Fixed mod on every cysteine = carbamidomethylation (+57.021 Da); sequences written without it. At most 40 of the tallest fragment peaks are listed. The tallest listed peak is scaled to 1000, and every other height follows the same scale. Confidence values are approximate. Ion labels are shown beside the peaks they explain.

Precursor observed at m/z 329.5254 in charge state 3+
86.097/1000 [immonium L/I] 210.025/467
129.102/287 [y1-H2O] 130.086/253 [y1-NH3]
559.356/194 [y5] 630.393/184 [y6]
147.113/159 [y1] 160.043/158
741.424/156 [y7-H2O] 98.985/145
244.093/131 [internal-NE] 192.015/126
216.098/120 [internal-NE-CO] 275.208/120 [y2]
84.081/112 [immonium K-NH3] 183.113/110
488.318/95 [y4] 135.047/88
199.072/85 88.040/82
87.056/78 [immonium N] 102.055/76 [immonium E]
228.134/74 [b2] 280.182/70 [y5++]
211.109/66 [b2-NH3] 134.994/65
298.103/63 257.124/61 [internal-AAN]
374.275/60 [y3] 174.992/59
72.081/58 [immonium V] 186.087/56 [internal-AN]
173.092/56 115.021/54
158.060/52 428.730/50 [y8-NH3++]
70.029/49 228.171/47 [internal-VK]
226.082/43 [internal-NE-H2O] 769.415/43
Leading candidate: LNEAANVKK
Assignment confidence: very strong
Modifications: none; Formula: C42H75N13O14; Theoretical neutral mass: 985.5556 Da; Error: -1.3 ppm; Matched intensity: 68%; Bond coverage: 7 of 8; Observed mass: 985.554 Da; Order taken from the database: L1-N2

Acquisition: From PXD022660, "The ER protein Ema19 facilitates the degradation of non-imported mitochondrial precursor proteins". The study's record names Chlamydomonas reinhardtii and Saccharomyces cerevisiae. Sample conditions: material: cell lysate; medium: full medium with 2% glucose; extract: GFP-Trap co-immunoprecipitation, on-bead tryptic digest. The protease used was trypsin. Instrument = Q Exactive HF. Fragments with a clear isotope pattern were recalculated as singly charged ions.